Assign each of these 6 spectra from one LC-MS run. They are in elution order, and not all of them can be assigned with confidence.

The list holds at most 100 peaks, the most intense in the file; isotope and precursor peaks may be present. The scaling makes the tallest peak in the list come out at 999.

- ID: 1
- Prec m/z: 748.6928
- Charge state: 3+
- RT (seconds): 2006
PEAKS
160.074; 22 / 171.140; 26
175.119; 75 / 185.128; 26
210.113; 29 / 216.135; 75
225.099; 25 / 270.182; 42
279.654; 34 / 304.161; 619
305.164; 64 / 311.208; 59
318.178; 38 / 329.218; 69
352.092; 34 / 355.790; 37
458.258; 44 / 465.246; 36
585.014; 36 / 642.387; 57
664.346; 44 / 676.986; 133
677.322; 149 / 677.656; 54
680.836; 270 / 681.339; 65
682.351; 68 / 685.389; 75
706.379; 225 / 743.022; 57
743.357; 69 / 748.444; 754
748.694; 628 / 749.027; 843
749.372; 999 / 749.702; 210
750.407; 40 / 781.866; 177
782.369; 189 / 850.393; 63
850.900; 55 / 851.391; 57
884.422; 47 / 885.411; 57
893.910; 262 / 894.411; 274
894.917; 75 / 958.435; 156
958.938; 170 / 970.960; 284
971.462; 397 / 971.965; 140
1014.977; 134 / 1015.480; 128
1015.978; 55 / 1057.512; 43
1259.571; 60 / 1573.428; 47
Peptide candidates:
1. SKLESHSDSPAWSLSGRDER | 90%
Precursor error: -0.1 ppm
Precursor neutral mass: 2243.057 Da
Fragment annotation: 175.119: y1, 216.135: b2, 225.099: internal SH, 304.161: y2, 305.164: y2 iso1, 311.208: b3-H2O, 329.218: b3, 458.258: b4, 664.346: b6-H2O, 676.986: y18^3, 677.322: y18^3 iso1, 677.656: y18^3 iso2, 680.836: y12^2, 681.339: y12^2 iso1, 682.351: b6, 743.022: prec-NH3^3, 743.357: prec-NH3^3 iso1, 748.694: prec^3, 749.027: prec^3 iso1, 781.866: y14^2, 782.369: y14^2 iso1, 850.393: y15^2, 850.900: y15^2 iso1, 884.422: b8, 885.411: y16-NH3^2, 893.910: y16^2, 894.411: y16^2 iso1, 894.917: y16^2 iso2, 958.435: y17^2, 958.938: y17^2 iso1, 970.960: b18^2, 971.462: b18^2 iso1, 971.965: b18^2 iso2, 1014.977: y18^2, 1015.480: y18^2 iso1, 1015.978: y18^2 iso2

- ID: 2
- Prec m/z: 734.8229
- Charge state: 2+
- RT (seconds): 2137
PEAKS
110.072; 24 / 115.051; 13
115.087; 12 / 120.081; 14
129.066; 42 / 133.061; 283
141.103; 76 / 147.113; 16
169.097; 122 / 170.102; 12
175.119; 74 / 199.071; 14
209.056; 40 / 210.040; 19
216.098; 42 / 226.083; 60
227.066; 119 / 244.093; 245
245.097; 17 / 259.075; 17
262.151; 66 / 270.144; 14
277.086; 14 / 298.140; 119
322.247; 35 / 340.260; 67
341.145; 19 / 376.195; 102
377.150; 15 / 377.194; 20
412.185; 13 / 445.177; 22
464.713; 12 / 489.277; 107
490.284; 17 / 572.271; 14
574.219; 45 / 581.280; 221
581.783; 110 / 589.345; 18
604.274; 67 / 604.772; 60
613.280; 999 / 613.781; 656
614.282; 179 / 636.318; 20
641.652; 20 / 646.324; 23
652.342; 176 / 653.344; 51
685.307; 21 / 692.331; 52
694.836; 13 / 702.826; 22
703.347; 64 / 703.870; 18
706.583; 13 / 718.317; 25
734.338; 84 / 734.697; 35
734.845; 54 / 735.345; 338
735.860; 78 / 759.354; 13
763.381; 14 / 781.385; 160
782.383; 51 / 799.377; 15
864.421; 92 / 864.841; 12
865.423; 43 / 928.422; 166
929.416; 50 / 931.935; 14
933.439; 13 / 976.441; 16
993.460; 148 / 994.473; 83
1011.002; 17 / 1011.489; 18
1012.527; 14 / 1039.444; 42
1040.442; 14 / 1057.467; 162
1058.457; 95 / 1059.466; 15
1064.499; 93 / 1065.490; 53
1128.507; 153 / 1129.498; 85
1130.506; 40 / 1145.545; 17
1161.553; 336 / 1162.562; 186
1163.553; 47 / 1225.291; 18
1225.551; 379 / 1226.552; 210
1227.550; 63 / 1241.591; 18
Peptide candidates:
1. DQPAEM[Oxidation]EYLNSR | 99%
Precursor error: +0.8 ppm
Precursor neutral mass: 1467.631 Da
Fragment annotation: 141.103: internal PA-CO, 169.097: internal PA, 170.102: internal PA iso1, 175.119: y1, 216.098: a2, 226.083: b2-H2O, 227.066: b2-NH3, 244.093: b2, 245.097: b2 iso1, 259.075: internal EM[Oxidation]-H2O, 262.151: y2, 277.086: internal EM[Oxidation], 298.140: internal PAE, 341.145: b3, 376.195: y3, 412.185: b4, 445.177: internal PAEM[Oxidation], 464.713: y7^2, 489.277: y4, 490.284: y4 iso1, 574.219: internal PAEM[Oxidation]E, 581.280: y10-CH4SO^2, 581.783: y10-CH4SO^2 iso1, 604.274: y10-H2O^2, 604.772: y10-H2O^2 iso1, 613.280: y10^2, 613.781: y10^2 iso1, 614.282: y10^2 iso2, 652.342: y5, 653.344: y5 iso1, 702.826: prec-CH4SO^2, 763.381: y6-H2O, 781.385: y6, 782.383: y6 iso1, 864.421: y7-CH4SO, 865.423: y7-CH4SO iso1, 928.422: y7, 993.460: y8-CH4SO, 1039.444: y8-H2O, 1040.442: y8-H2O iso1, 1057.467: y8, 1064.499: y9-CH4SO, 1128.507: y9, 1161.553: y10-CH4SO, 1162.562: y10-CH4SO iso1, 1225.551: y10, 1226.552: y10 iso1, 1227.550: y10 iso2

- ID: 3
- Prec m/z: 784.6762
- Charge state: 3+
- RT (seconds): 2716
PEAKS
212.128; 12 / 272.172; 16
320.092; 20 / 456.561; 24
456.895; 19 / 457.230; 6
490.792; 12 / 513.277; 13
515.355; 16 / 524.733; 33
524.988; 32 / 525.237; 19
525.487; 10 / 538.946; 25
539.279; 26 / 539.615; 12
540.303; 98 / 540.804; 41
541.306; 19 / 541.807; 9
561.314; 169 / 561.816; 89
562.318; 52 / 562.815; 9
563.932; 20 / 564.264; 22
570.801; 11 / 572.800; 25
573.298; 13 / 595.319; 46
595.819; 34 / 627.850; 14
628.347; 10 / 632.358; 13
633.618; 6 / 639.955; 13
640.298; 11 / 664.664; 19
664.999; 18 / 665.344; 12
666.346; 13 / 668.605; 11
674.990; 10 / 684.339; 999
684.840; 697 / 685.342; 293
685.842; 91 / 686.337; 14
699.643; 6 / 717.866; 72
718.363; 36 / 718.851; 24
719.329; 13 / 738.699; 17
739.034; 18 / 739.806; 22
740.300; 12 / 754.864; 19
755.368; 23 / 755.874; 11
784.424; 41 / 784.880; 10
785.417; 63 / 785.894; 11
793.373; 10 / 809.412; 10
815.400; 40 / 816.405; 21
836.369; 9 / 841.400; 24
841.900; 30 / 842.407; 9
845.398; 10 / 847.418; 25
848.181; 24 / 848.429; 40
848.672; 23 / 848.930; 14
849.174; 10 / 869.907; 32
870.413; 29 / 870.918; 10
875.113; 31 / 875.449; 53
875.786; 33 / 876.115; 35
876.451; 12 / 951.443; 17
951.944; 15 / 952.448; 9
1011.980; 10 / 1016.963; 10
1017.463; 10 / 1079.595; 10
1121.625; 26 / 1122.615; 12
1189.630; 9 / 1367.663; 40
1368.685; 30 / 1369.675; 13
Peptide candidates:
1. DGM[Oxidation]MYGPPVGTYHDPSAQEAGR | 60%
2. anything else | 40%
Precursor neutral mass: 2351.007 Da
Fragment annotation: 320.092: b3, 815.400: y8, 816.405: y8 iso1, 841.400: y16^2, 841.900: y16^2 iso1, 842.407: y16^2 iso2, 869.907: y17^2, 870.413: y17^2 iso1, 870.918: y17^2 iso2, 951.443: y18^2, 951.944: y18^2 iso1, 952.448: y18^2 iso2, 1016.963: y19^2, 1017.463: y19^2 iso1

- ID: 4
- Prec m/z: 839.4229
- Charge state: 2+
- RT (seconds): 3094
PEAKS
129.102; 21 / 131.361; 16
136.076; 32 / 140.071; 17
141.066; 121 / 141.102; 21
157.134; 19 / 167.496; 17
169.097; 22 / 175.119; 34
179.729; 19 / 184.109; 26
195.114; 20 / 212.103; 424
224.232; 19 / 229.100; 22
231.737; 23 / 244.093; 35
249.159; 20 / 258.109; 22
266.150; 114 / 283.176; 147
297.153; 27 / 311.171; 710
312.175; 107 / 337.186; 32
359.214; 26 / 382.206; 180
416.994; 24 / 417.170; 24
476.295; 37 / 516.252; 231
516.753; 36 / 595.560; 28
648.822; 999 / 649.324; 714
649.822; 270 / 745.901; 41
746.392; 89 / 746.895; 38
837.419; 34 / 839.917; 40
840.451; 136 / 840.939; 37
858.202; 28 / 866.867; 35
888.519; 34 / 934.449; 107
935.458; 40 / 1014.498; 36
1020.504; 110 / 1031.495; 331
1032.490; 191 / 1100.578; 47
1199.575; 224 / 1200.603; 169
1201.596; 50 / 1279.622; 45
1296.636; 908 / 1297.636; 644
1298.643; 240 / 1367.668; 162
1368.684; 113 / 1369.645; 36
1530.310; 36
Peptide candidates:
1. [Carbamyl]-PAVAPPAPPSSSQLC[Carbamidomethyl]R | 99%
Precursor error: +0.5 ppm
Precursor neutral mass: 1676.831 Da
Fragment annotation: 141.066: b1, 141.102: internal AP-CO, 169.097: internal AP, 175.119: y1, 184.109: a2, 195.114: internal PP, 212.103: b2, 266.150: internal APP, 283.176: a3, 311.171: b3, 312.175: b3 iso1, 337.186: internal APPA, 382.206: b4, 516.252: y9^2, 516.753: y9^2 iso1, 648.822: y12^2, 649.324: y12^2 iso1, 649.822: y12^2 iso2, 934.449: y8, 935.458: y8 iso1, 1031.495: y9, 1032.490: y9 iso1, 1199.575: y11, 1279.622: y12-NH3, 1296.636: y12, 1297.636: y12 iso1, 1298.643: y12 iso2, 1367.668: y13

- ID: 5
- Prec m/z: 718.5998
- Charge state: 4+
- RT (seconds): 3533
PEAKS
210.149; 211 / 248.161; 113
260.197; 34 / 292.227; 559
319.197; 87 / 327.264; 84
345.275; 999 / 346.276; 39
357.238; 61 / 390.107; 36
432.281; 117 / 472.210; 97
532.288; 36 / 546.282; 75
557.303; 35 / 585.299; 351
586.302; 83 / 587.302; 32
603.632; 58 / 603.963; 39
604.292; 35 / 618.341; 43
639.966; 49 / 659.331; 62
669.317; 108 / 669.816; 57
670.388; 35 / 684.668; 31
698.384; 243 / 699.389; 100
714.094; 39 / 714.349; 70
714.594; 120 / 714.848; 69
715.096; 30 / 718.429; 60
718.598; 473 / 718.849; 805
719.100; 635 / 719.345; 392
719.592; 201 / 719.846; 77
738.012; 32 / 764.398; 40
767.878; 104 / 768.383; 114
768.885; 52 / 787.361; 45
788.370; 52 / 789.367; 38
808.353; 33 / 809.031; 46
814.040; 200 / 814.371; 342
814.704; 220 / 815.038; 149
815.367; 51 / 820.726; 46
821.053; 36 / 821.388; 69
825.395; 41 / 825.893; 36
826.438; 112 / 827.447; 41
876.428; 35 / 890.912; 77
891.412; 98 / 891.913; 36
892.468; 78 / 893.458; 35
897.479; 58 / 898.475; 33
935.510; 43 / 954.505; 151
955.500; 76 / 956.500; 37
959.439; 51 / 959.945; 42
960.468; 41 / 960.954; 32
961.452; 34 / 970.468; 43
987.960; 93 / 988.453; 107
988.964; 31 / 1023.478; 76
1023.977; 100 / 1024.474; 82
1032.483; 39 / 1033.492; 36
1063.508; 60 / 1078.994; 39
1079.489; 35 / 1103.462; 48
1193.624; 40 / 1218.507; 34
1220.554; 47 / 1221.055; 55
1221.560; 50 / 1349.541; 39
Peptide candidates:
1. RDAELIQAGHMDSRLDELC[Carbamidomethyl]NDIATK | 99%
Precursor error: +1.7 ppm
Precursor neutral mass: 2870.370 Da
Fragment annotation: 248.161: y2, 319.197: y3, 390.107: internal C[Carbamidomethyl]ND, 432.281: y4, 472.210: b4, 546.282: b10^2, 557.303: a5, 585.299: b5, 586.302: b5 iso1, 587.302: b5 iso2, 603.632: b16^3, 603.963: b16^3 iso1, 604.292: b16^3 iso2, 639.966: y16^3, 669.317: b12^2, 669.816: b12^2 iso1, 670.388: a6, 698.384: b6, 699.389: b6 iso1, 714.094: prec-H2O^4, 714.349: prec-NH3^4, 714.594: prec-NH3^4 iso1, 714.848: prec-NH3^4 iso2, 715.096: prec-NH3^4 iso3, 718.598: prec^4, 718.849: prec^4 iso1, 719.100: prec^4 iso2, 719.345: prec^4 iso3, 767.878: y13^2, 768.383: y13^2 iso1, 768.885: y13^2 iso2, 814.040: b21^3, 814.371: b21^3 iso1, 814.704: b21^3 iso2, 815.038: b21^3 iso3, 821.388: y7, 825.395: y14^2, 825.893: y14^2 iso1, 826.438: b7, 827.447: b7 iso1, 890.912: y15^2, 891.412: y15^2 iso1, 891.913: y15^2 iso2, 897.479: b8, 898.475: b8 iso1, 954.505: b9, 955.500: b9 iso1, 956.500: b9 iso2, 959.439: y16^2, 959.945: y16^2 iso1, 960.468: b17-H2O^2, 987.960: y17^2, 988.453: y17^2 iso1, 1023.478: y18^2, 1023.977: y18^2 iso1, 1024.474: y18^2 iso2, 1063.508: y9, 1078.994: y19-NH3^2, 1079.489: y19-NH3^2 iso1, 1220.554: b21^2, 1221.055: b21^2 iso1, 1221.560: b21^2 iso2

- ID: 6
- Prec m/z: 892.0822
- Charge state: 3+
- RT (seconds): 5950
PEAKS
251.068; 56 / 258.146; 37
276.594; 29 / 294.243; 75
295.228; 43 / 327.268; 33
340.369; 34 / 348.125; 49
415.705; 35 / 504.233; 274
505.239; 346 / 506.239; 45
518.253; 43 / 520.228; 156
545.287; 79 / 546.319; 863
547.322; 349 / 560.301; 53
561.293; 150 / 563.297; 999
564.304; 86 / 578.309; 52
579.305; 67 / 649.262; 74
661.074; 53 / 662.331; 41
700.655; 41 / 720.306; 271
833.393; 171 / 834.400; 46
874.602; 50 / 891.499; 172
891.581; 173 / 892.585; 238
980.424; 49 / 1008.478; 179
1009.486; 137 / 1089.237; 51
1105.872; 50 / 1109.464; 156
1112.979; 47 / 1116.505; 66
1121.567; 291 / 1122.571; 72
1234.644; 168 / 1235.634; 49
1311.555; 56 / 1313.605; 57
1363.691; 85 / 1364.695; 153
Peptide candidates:
1. LPTHPFEADLLEMAEM[Oxidation]IAEDEEK | 90%
Precursor error: +2.2 ppm
Precursor neutral mass: 2673.225 Da
Fragment annotation: 258.146: y2-H2O, 348.125: internal AEM[Oxidation], 520.228: y4, 561.293: b10^2, 649.262: y5, 720.306: y6, 833.393: y7, 834.400: y7 iso1, 980.424: y8, 1008.478: b9, 1009.486: b9 iso1, 1109.464: y9, 1116.505: y10-CH4SO, 1121.567: b10, 1122.571: b10 iso1, 1234.644: b11, 1311.555: y11, 1363.691: b12

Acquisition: The sample was obtained from Homo sapiens. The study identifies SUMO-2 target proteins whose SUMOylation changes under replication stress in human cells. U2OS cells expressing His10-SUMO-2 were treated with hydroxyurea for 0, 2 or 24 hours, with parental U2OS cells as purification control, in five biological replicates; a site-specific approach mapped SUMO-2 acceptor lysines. Recorded for this sample: strain: U2OS; treatment: hydroxyurea; time: 24 h; extract: His10-SUMO-2 conjugate purification (denaturing). The proteins underwent trypsin digestion. The experiment used HCD for fragmentation.